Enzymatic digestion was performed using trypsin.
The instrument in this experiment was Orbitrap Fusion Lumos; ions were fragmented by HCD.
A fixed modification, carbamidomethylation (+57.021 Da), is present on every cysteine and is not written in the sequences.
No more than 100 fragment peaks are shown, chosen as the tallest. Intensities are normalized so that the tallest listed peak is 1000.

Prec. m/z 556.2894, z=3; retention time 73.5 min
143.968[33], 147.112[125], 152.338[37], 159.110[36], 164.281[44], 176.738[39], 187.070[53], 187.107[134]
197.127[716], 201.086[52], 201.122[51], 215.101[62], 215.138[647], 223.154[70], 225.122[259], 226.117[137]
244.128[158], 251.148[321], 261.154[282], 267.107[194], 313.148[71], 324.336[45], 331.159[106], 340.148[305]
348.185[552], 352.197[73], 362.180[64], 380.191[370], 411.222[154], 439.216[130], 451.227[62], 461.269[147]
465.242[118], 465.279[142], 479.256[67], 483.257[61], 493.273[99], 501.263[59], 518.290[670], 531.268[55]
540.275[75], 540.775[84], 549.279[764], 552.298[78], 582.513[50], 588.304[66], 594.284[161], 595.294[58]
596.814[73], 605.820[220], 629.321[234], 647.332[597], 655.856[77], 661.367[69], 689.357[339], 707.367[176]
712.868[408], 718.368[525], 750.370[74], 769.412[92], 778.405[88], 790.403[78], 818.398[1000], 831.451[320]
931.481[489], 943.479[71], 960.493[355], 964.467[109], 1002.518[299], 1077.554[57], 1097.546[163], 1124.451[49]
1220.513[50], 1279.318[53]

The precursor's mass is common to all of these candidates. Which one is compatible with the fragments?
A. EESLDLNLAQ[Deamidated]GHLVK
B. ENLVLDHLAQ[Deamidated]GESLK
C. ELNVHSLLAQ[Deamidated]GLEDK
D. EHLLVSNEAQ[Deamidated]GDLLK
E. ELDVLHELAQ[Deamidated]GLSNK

Candidate E: ELDVLHELAQ[Deamidated]GLSNK.

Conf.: 0.99
Annotated peaks: 147.112 y1+, 261.154 y2+, 348.185 y3+, 461.269 y4+, 518.290 y5+, 647.332 y6+, 718.368 y7+, 831.451 y8+, 960.493 y9+, 1097.546 y10+, 549.279 y10++, 605.820 y11++, 712.868 y13++, 769.412 y14++, 707.367 b6+, 244.128 y2-NH3+, 331.159 y3-NH3+, 501.263 y5-NH3+, 629.321 y6-H2O+, 540.275 y10-H2O++, 596.814 y11-H2O++, 225.122 b2-H2O+, 340.148 b3-H2O+, 439.216 b4-H2O+, 552.298 b5-H2O+, 689.357 b6-H2O+, 818.398 b7-H2O+, 931.481 b8-H2O+, 1002.518 b9-H2O+, 215.138 a2+, 187.070 int Q[Deamidated]G, 187.107 int DV-CO, 201.086 int AQ[Deamidated], 201.122 int LS, 215.101 int DV, 223.154 int LH-CO, 251.148 int LH, 267.107 int HE, 362.180 int LHE-H2O, 380.191 int LHE, 451.227 int HELA, 465.242 int DVLH, 479.256 int VLHE, 493.273 int LHEL, 540.775 y10-H2O++ M+1